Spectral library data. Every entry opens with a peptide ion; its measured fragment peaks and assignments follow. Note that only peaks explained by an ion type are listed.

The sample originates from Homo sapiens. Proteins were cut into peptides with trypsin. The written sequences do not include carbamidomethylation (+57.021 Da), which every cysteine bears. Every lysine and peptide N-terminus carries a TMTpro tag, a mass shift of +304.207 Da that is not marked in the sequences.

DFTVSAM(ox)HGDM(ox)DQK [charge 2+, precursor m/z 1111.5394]
110.071 28.9% (immonium H), 305.214 48.7% (cleaved tag), 420.242 100.0% (b1), 451.320 84.9% (y1), 539.315 13.4% (a2), 561.368 6.5% (y2-H2O), 562.352 29.2% (y2-NH3), 567.311 30.4% (b2),
579.379 58.9% (y2), 640.360 6.4% (a3), 650.348 7.2% (b3-H2O), 668.358 48.6% (b3), 694.403 13.5% (y3), 739.429 18.3% (a4), 749.415 13.7% (b4-H2O), 767.426 47.4% (b4),
777.443 29.3% (y4-CH4SO), 836.442 19.2% (b5-H2O), 841.441 7.0% (y4), 854.460 27.6% (b5), 907.483 19.2% (b6-H2O), 925.494 20.1% (b6), 949.491 37.0% (y6-CH4SO), 1008.533 24.8% (b7-CH4SO),
1013.484 12.5% (y6), 1072.527 7.3% (b7), 1086.557 23.7% (y7-CH4SO), 1150.546 6.1% (y7), 1317.638 7.3% (b10-CH4SO)
Probability correct: 99%

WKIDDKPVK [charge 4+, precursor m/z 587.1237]
159.091 10.9% (immonium W), 305.214 89.5% (cleaved tag), 451.320 79.9% (y1), 491.293 37.0% (b1), 550.388 15.4% (y2), 629.432 10.9% (y3-H2O), 647.441 100.0% (y3), 655.397 5.9% (y6 2+),
776.446 9.5% (internal-KIDD), 923.596 21.1% (b2), 1079.743 45.6% (y4), 1151.706 17.7% (b4), 1194.771 17.5% (y5), 1266.734 33.4% (b5)
Probability correct: 99%